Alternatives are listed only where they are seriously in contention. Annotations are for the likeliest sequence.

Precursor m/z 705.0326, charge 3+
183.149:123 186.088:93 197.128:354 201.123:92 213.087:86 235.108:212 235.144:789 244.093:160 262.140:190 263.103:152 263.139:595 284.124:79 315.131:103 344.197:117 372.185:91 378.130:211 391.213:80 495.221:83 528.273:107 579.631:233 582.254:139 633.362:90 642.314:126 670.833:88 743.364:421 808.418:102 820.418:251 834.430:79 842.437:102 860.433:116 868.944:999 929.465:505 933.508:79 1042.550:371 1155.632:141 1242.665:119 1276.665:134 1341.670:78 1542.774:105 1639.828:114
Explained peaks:
- y14++, 743.364
- y15 +G, 1542.774
- b17, 1639.828
- b17++, 820.418
Candidate sequences:
- IVSSLAGDGHALFVANSMPAR: 0.45

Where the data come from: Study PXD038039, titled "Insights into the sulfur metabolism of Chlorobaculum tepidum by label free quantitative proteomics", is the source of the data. Sample organism: Chlorobaculum tepidum TLS. Experimental condition: material: whole cell lysate; time: 20 hours post incubation. The protease here was trypsin. Note that fragmentation was by HCD.